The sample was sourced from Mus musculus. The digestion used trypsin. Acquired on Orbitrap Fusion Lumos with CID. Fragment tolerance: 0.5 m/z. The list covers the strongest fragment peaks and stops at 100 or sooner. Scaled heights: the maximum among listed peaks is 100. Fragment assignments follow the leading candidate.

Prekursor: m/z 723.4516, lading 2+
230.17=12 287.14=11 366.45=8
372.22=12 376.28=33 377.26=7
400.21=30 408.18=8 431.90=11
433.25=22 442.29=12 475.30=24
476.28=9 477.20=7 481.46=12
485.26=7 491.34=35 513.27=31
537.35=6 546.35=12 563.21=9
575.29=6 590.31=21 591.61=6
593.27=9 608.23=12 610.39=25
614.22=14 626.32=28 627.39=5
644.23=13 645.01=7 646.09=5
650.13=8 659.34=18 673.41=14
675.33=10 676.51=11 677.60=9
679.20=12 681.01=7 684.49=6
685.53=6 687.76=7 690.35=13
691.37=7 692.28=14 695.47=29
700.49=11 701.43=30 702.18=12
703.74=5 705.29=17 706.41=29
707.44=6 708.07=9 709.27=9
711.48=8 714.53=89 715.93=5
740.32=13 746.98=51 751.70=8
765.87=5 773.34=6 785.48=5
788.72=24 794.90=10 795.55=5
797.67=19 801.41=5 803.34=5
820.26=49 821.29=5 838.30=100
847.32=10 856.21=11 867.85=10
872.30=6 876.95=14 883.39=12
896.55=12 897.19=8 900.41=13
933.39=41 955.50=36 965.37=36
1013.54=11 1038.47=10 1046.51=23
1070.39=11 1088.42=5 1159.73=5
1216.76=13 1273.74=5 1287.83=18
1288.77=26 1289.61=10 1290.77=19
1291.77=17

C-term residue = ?
It is lysine (K).

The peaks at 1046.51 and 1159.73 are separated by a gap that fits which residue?
Peak-to-peak difference 113.22; matches leucine or isoleucine (L/I), residue mass 113.08.

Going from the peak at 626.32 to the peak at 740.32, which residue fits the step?
That is a gap of 114.00, so it matches asparagine (N) (residue mass 114.04).

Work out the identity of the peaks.
287.14 b1; 372.22 a2; 376.28 y1; 377.26 y1+i; 400.21 b2; 433.25 y2; 485.26 a3; 513.27 b3; 546.35 y3; 626.32 b4; 627.39 b4+i; 706.41 y4; 707.44 y4+i; 714.53 prec-H2O²⁺; 740.32 b5; 803.34 y5-NH3; 820.26 y5; 821.29 y5+i; 883.39 b6-NH3; 900.41 b6; 933.39 y6; 1013.54 b7; 1046.51 y7; 1159.73 y8

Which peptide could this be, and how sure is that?
(+229.16)-GLILNC(+57.02)LGK(+229.16), probability 99%

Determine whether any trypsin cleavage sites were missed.
Zero missed sites.

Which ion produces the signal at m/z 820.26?
The identity of the m/z 820.26 peak is y5: the last 5 residues (NCLGK), charge 1+.